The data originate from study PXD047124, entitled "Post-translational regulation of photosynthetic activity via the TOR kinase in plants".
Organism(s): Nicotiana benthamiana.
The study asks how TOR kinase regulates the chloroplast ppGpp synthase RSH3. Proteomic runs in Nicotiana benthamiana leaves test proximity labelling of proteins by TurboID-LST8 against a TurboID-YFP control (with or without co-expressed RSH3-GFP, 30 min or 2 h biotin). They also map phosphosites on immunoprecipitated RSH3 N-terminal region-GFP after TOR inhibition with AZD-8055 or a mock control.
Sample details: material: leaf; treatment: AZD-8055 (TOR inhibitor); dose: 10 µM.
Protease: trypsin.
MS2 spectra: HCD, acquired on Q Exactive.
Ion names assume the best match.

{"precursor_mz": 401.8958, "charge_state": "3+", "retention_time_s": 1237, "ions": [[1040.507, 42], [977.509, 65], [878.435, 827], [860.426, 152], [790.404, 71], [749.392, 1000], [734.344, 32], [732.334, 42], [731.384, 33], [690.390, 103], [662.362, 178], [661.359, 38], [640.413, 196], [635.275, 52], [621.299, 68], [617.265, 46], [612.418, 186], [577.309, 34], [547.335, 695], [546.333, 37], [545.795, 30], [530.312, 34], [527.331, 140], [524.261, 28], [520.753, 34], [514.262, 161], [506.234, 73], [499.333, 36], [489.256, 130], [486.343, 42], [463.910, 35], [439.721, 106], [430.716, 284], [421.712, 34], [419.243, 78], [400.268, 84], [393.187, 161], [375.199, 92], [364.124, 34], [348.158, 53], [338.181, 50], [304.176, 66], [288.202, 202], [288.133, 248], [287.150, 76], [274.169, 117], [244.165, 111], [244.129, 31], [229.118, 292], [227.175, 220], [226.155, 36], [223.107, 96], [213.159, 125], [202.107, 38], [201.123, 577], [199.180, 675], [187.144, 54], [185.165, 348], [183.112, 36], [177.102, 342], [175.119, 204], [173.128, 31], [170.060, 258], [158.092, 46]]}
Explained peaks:
m/z 185.165: internal LV-CO
m/z 199.180: a2
m/z 201.123: internal VE-CO
m/z 213.159: internal LV
m/z 226.155: y2-H2O
m/z 227.175: b2
m/z 229.118: internal VE
m/z 244.165: y2
m/z 274.169: y4^2
m/z 304.176: internal FR
m/z 375.199: y6^2
m/z 400.268: y3
m/z 430.716: y7-H2O^2
m/z 439.721: y7^2
m/z 489.256: y8^2
m/z 506.234: internal SDFR
m/z 530.312: y4-NH3
m/z 545.795: y9^2
m/z 547.335: y4
m/z 662.362: y5
m/z 731.384: y6-H2O
m/z 749.392: y6
m/z 860.426: y7-H2O
m/z 878.435: y7
m/z 977.509: y8
Proposed sequence: LLVESDFRPK (very strong)
PTMs: none; Elemental formula: C55H90N14O16; Calculated mass: 1202.6659 Da; Mass error: -0.3 ppm; Backbone bonds with an ion: 8 of 9; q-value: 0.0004; Observed mass: 1202.666 Da; Stretches of unproven order: P9-K10